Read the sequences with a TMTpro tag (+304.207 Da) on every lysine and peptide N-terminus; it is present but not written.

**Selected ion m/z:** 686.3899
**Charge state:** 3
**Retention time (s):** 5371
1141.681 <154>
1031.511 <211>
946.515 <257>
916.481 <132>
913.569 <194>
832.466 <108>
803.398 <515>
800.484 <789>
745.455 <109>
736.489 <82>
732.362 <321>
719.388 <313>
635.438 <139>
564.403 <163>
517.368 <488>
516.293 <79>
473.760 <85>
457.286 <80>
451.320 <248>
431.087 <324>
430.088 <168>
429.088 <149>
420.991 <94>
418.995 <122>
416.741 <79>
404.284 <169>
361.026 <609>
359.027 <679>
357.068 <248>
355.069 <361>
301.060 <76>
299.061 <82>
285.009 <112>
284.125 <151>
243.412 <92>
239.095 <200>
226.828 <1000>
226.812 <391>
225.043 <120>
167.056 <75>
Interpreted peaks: y_4 (516.293), y_6 (732.362), y_7 (803.398), y_8 (916.481), y_9 (1031.511), b_1 (404.284), b_2 (517.368), b_5 (800.484), b_6 (913.569), b_8 (1141.681), internal-PAD (284.125)
Interpretation: VLPADLLDIASENNLR
Certainty: near certain
Also possible: none
Modified residues: only the fixed ones
Share of listed intensity explained: 33%
Bond coverage: 9 of 15
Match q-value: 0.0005
Measured neutral mass: 2056.148 Da
Stretches of unproven order: P3-D5, S11-E12, N13-R16

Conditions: Digested with trypsin. Measured on Orbitrap Fusion Lumos.